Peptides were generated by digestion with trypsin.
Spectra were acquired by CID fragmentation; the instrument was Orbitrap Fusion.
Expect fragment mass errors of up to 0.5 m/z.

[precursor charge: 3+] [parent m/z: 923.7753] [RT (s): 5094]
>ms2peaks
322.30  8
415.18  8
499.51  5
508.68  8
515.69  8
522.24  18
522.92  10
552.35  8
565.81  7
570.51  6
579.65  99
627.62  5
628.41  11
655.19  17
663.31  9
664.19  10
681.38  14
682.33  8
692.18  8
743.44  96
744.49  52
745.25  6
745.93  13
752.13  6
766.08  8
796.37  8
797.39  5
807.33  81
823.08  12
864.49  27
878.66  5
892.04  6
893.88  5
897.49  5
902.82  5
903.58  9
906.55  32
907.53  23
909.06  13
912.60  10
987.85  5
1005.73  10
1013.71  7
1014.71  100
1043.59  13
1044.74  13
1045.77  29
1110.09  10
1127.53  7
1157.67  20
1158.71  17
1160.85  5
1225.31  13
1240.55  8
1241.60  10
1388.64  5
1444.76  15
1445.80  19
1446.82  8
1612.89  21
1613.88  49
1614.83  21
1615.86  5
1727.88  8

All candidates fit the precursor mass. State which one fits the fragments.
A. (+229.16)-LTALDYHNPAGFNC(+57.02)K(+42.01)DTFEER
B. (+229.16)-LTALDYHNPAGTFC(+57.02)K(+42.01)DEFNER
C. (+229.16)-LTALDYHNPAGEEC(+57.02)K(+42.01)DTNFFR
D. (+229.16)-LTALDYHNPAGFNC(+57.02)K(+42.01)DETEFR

(+229.16)-LTALDYHNPAGFNC(+57.02)K(+42.01)DETEFR (D). Match counts for b and y ions: 22 for A, 17 for B, 17 for C and 24 for D.

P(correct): 99%
Fragment ions: y_2 322.30, b_7++ 522.24, y_4 552.35, b_8++ 579.65, b_4 628.41, y_5-H2O or b_10++ 663.31, y_5 681.38, y_5 isotope 682.33, b_11++ 692.18, b_5 743.44, b_5 isotope 744.49, y_6 796.37, y_6 isotope 797.39, y_13++ 807.33, a_6 878.66, b_14++ 902.82, b_6 906.55, b_6 isotope 907.53, b_15++ 987.85, b_7 1043.59, b_8 1157.67, b_8 isotope 1158.71, y_9 1240.55, y_11 1444.76, y_13 1612.89